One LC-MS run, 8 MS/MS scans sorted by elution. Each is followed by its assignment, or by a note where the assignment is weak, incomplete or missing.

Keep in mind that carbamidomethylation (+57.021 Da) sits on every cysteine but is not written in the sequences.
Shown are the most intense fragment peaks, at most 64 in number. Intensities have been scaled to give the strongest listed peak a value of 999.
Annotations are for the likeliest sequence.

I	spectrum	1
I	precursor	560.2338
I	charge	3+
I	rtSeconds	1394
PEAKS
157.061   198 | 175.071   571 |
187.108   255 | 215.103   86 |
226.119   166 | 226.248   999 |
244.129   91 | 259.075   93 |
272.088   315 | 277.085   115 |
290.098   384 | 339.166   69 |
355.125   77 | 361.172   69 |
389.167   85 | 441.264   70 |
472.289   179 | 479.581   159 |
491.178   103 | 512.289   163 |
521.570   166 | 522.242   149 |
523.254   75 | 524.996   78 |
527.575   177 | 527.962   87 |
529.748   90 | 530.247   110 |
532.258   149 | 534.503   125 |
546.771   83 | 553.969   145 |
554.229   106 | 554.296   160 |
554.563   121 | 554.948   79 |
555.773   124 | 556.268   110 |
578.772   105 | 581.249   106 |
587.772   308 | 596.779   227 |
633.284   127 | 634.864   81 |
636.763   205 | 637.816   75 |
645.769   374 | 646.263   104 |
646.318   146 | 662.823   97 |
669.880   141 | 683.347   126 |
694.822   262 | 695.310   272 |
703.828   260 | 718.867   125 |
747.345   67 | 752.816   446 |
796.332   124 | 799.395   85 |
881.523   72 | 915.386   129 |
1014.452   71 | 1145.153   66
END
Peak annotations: 915.386 [y8]; 1014.452 [y9 +V]; 581.249 [y10 2+ +M[Oxidation]]; 645.769 [y11 2+ +E]; 695.310 [y12 2+ +V]; 752.816 [y13 2+ +D]; 796.332 [y14 2+ +S]; 175.071 [b2 +SS]; 290.098 [b3 +D]; 389.167 [b4 +V]; 532.258 [y10-H3PO4 2+]; 596.779 [y11-H3PO4 2+]; 636.763 [y11-H2O 2+]; 646.318 [y12-H3PO4 2+]; 703.828 [y13-H3PO4 2+]; 747.345 [y14-H3PO4 2+]; 157.061 [b2-H2O]; 272.088 [b3-H2O]; 361.172 [a4]; 527.575 [precursor-H3PO4 3+]; 554.229 [precursor-H2O 3+]; 554.563 [precursor-NH3 3+]; 187.108 [internal-DV-CO]; 215.103 [internal-DV]; 259.075 [internal-EM[Oxidation]-H2O]; 277.085 [internal-EM[Oxidation]]; 491.178 [internal-DVEM[Oxidation]]
Call: SSDVEM[Oxidation]VDAEKS[Phospho]SAK - favoured, 65% / SSDVEM[Oxidation]VDAEKSS[Phospho]AK - outside chance, 35%
The site of the modification is ambiguous.

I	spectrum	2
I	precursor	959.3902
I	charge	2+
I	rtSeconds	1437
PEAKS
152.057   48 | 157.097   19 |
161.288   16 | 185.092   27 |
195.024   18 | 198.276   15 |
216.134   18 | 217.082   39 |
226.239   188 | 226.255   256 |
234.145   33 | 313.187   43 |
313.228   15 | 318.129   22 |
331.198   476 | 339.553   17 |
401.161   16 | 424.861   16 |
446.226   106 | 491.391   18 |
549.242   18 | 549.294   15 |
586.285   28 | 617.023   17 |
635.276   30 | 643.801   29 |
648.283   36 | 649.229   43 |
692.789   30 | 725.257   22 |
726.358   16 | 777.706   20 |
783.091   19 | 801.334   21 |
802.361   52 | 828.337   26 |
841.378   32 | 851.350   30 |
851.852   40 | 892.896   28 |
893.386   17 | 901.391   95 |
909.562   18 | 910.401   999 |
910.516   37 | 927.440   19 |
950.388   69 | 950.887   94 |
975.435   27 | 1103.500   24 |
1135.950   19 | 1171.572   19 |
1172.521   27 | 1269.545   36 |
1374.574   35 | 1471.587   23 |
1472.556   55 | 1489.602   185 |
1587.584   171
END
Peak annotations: 234.145 [y2 +SK]; 331.198 [y3 +P]; 446.226 [y4 +D]; 648.283 [y6 +SD]; 1269.545 [y11]; 635.276 [y11 2+]; 692.789 [y12 2+ +D]; 851.350 [y15 2+ +TTD]; 217.082 [b2 +SE]; 318.129 [b3 +T]; 649.229 [b6 +TDD]; 975.435 [b9 +GLR]; 1103.500 [b10 +Q]; 1472.556 [b13 +S[Phospho]SD]; 1587.584 [b14 +D]; 216.134 [y2-H2O]; 313.187 [y3-H2O]; 1171.572 [y11-H3PO4]; 586.285 [y11-H3PO4 2+]; 643.801 [y12-H3PO4 2+]; 802.361 [y15-H3PO4 2+]; 1172.521 [b11-H3PO4]; 1374.574 [b13-H3PO4]; 1489.602 [b14-H3PO4]; 910.401 [precursor-H3PO4 2+]; 950.388 [precursor-H2O 2+]; 157.097 [internal-PS-CO]; 185.092 [internal-PS]; 851.852 [y15 2+ iso1]; 950.887 [precursor-H2O 2+ iso1]
Call: SETTDDGLRQS[Phospho]SDDPSK - probable, 95%

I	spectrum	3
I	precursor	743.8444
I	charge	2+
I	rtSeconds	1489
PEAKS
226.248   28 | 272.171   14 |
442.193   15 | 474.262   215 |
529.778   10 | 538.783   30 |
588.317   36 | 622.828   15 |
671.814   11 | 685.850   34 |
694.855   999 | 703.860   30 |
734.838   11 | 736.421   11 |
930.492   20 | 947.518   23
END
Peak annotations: 272.171 [y2 +PR]; 736.421 [y7]; 947.518 [y10 +PGG]; 474.262 [y10 2+]; 538.783 [y11 2+ +E]; 588.317 [y12 2+ +V]; 671.814 [y13 2+ +S[Phospho]]; 930.492 [y10-NH3]; 529.778 [y11-H2O 2+]; 622.828 [y13-H3PO4 2+]; 442.193 [b5-H3PO4]; 694.855 [precursor-H3PO4 2+]; 734.838 [precursor-H2O 2+]
Call: SGS[Phospho]VEPGGPPGGRPR - probable, 90%

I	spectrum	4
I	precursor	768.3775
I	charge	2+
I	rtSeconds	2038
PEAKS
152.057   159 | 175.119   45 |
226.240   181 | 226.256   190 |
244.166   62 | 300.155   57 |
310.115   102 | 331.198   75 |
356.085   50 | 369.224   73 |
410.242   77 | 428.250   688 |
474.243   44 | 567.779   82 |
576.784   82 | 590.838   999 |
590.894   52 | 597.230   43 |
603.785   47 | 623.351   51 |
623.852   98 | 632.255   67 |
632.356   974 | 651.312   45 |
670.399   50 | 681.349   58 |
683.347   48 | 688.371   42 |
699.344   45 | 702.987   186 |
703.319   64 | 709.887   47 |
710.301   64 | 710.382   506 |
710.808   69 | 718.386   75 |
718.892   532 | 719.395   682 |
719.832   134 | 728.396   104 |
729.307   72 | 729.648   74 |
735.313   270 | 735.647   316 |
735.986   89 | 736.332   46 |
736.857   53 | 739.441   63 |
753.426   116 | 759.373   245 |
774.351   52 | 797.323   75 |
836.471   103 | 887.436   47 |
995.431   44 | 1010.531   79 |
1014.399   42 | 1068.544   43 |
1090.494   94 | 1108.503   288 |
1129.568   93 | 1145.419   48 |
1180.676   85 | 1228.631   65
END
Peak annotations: 331.198 [y3 +PSK]; 428.250 [y4 +P]; 739.441 [y7 +PTL]; 1180.676 [y11]; 590.838 [y11 2+]; 681.349 [y12 2+ +T[Phospho]]; 356.085 [b3 +SST[Phospho]]; 797.323 [b7]; 995.431 [b9 +PT]; 1108.503 [b10 +L]; 410.242 [y4-H2O]; 632.356 [y12-H3PO4 2+]; 699.344 [b7-H3PO4]; 1010.531 [b10-H3PO4]; 1090.494 [b10-H2O]; 719.395 [precursor-H3PO4 2+]; 759.373 [precursor-H2O 2+]
Call: SST[Phospho]PTSRPTLPPSK - probable, 85% / something else - outside chance, 15%

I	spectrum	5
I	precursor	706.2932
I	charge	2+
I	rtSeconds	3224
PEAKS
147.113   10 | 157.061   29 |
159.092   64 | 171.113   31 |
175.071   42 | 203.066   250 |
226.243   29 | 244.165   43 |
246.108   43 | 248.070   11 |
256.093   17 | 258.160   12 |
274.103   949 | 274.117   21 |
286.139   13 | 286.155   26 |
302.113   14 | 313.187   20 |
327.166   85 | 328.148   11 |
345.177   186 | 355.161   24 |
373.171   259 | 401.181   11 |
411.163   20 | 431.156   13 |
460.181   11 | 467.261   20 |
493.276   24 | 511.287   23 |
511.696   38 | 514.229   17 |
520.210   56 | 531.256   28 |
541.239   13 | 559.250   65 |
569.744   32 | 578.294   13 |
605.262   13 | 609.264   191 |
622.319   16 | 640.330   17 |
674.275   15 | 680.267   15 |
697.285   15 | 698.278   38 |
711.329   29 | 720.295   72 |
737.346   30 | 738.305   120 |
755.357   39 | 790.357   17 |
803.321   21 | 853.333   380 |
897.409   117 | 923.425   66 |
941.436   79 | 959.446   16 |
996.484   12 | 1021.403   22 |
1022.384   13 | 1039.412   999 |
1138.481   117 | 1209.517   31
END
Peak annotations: 147.113 [y1 +K]; 244.165 [y2 +P]; 411.163 [y3 +S[Phospho]]; 609.264 [y5 +PT]; 738.305 [y6 +E]; 853.333 [y7 +D]; 1039.412 [y8 +W]; 520.210 [y8 2+]; 1138.481 [y9 +V]; 569.744 [y9 2+]; 1209.517 [y10 +A]; 605.262 [y10 2+]; 203.066 [b2 +SD]; 274.103 [b3 +A]; 373.171 [b4 +V]; 559.250 [b5 +W]; 674.275 [b6 +D]; 803.321 [b7 +E]; 313.187 [y3-H3PO4]; 511.287 [y5-H3PO4]; 640.330 [y6-H3PO4]; 720.295 [y6-H2O]; 755.357 [y7-H3PO4]; 941.436 [y8-H3PO4]; 1021.403 [y8-H2O]; 1022.384 [y8-NH3]; 511.696 [y8-NH3 2+]; 256.093 [b3-H2O]; 355.161 [b4-H2O]; 541.239 [b5-H2O]; 175.071 [a2]; 246.108 [a3]; 345.177 [a4]; 531.256 [a5]; 697.285 [precursor-H2O 2+]; 171.113 [internal-AV]; 258.160 [internal-VW-CO]; 274.117 [internal-WD-CO]; 286.139 [internal-DAV]; 286.155 [internal-VW]; 302.113 [internal-WD]; 328.148 [internal-EPT]; 401.181 [internal-VWD]; 431.156 [internal-WDE]; 159.092 [immonium W]
Call: SDAVWDEPTS[Phospho]PK - secure, 99%

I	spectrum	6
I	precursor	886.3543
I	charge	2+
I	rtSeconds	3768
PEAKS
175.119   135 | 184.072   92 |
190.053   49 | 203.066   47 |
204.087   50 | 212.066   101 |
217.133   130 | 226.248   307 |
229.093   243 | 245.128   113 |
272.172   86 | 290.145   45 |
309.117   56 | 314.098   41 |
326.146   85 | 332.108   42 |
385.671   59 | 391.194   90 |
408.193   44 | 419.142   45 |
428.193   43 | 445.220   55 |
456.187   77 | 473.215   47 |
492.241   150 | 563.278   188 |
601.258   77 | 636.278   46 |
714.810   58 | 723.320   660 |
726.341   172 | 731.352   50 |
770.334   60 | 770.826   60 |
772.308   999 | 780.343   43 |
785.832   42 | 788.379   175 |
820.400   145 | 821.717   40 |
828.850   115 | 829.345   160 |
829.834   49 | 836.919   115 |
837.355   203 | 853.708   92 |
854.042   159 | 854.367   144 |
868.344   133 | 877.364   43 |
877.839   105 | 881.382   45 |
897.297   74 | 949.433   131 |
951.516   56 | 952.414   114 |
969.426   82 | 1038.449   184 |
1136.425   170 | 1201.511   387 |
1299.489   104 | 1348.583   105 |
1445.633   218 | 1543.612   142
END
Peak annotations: 175.119 [y1 +R]; 290.145 [y2 +D]; 391.194 [y3 +T]; 492.241 [y4 +T]; 563.278 [y5 +A]; 726.341 [y6 +Y]; 428.193 [y7 2+ +E]; 969.426 [y8 +N]; 1136.425 [y9 +S[Phospho]]; 1299.489 [y10 +Y]; 1543.612 [y12 +PF]; 772.308 [y12 2+]; 229.093 [b2 +NN]; 326.146 [b3 +P]; 473.215 [b4 +F]; 636.278 [b5 +Y]; 1038.449 [y9-H3PO4]; 1201.511 [y10-H3PO4]; 601.258 [y10-H3PO4 2+]; 1348.583 [y11-H3PO4]; 1445.633 [y12-H3PO4]; 723.320 [y12-H3PO4 2+]; 780.343 [y13-H3PO4 2+]; 212.066 [b2-NH3]; 309.117 [b3-NH3]; 456.187 [b4-NH3]; 445.220 [a4]; 877.839 [precursor-NH3 2+]; 217.133 [internal-PF-CO]; 245.128 [internal-PF]; 408.193 [internal-PFY]
Call: NNPFYS[Phospho]NEYATTDR - secure, 99%

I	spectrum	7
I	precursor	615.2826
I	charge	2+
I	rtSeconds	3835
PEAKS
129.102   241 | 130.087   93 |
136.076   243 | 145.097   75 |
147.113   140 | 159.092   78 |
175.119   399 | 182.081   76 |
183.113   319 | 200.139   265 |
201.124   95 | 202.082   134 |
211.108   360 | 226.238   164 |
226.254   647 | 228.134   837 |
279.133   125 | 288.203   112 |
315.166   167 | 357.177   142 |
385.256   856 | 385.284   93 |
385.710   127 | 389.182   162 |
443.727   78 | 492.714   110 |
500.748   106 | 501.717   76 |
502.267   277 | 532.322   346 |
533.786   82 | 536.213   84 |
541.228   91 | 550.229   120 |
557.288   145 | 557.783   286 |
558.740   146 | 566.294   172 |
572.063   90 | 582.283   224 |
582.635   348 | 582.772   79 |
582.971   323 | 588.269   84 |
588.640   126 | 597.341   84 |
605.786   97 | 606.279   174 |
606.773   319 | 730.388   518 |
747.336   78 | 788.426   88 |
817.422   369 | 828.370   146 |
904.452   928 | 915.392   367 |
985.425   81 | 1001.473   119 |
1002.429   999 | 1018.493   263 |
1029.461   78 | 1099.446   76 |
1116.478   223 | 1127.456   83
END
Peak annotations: 175.119 [y1 +R]; 288.203 [y2 +L]; 385.256 [y3 +P]; 532.322 [y4 +F]; 357.177 [y5 2+ +T[Phospho]]; 828.370 [y6 +D]; 915.392 [y7 +S]; 1002.429 [y8 +S]; 501.717 [y8 2+]; 1116.478 [y9 +N]; 558.740 [y9 2+]; 228.134 [b2 +LN]; 315.166 [b3 +S]; 730.388 [y6-H3PO4]; 817.422 [y7-H3PO4]; 904.452 [y8-H3PO4]; 492.714 [y8-H2O 2+]; 1018.493 [y9-H3PO4]; 1099.446 [y9-NH3]; 550.229 [y9-NH3 2+]; 211.108 [b2-NH3]; 747.336 [b7-H3PO4]; 200.139 [a2]; 566.294 [precursor-H3PO4 2+]; 606.279 [precursor-H2O 2+]; 606.773 [precursor-NH3 2+]; 202.082 [internal-NS]
Call: LNSSDT[Phospho]FPLR - secure, 98%

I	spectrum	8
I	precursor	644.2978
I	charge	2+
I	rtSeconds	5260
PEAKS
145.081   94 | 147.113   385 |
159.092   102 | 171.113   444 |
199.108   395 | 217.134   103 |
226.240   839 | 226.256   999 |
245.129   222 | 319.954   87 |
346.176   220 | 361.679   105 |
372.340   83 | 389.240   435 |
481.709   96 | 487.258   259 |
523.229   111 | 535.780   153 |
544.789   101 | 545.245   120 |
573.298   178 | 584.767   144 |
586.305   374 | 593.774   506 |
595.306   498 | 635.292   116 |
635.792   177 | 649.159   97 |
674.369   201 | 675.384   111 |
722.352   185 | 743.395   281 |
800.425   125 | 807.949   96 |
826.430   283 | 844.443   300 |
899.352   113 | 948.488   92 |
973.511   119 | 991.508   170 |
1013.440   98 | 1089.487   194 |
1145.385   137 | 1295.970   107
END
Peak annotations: 147.113 [y1 +K]; 389.240 [y3 +LE]; 674.369 [y6 +GLD]; 1089.487 [y9 +FTS[Phospho]]; 545.245 [y9 2+]; 593.774 [y10 2+ +P]; 199.108 [b2 +TP]; 346.176 [b3 +F]; 899.352 [b8]; 743.395 [y7-H3PO4]; 844.443 [y8-H3PO4]; 991.508 [y9-H3PO4]; 544.789 [y10-H3PO4 2+]; 584.767 [y10-H2O 2+]; 171.113 [a2]; 595.306 [precursor-H3PO4 2+]; 635.292 [precursor-H2O 2+]; 217.134 [internal-PF-CO]; 245.129 [internal-PF]; 635.792 [precursor-H2O 2+ iso1]
Call: TPFTS[Phospho]GLDLEK - probable, 90% / TPFT[Phospho]SGLDLEK - outside chance, 10%
The site of the modification is ambiguous.

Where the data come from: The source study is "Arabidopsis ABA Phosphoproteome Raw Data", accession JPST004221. The sample was taken from Arabidopsis thaliana. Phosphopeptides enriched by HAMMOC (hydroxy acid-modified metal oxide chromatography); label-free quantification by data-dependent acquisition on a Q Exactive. Recorded for this sample: strain: Col-0; genotype: wild type; material: root; treatment: abscisic acid (ABA); dose: 50 µM; time: 0 min; extract: phosphopeptide enrichment (HAMMOC). The proteins were cleaved with trypsin. Setup: Q Exactive, HCD.